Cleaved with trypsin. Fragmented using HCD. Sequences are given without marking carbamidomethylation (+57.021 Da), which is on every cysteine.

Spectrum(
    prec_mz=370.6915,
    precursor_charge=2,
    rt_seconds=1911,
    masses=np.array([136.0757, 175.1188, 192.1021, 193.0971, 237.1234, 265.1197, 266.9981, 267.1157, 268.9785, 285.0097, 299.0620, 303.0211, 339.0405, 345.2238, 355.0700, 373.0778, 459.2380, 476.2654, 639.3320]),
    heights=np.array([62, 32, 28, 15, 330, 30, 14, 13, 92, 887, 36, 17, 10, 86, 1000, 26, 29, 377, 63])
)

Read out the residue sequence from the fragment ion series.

The 2+ precursor at m/z 370.6915 corresponds to a neutral mass of 739.368 Da.

The y ladder begins at 19.018 (water plus a proton) and is read from the C-terminus:
y1 175.1188: +156.1010 = R
y3 345.2238: +170.1050 = possibly A + V, or G + L/I (order not shown)
y4 476.2654: +131.0416 = M
y5 639.3320: +163.0666 = Y
Remainder from the last y ion to MH+: 101.04 = T

From these steps alone: TYM(170.1050 Da)R.

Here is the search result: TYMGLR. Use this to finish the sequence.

GL weighs 170.106, for the gap of 170.1050.
The whole peptide comes to 739.369 Da, against 739.368 measured.

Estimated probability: 0.98
Marked peaks: 175.1188 y1, 345.2238 y3, 476.2654 y4, 639.3320 y5, 265.1197 b2, 459.2380 y4-NH3, 237.1234 a2, 136.0757 Imm-Y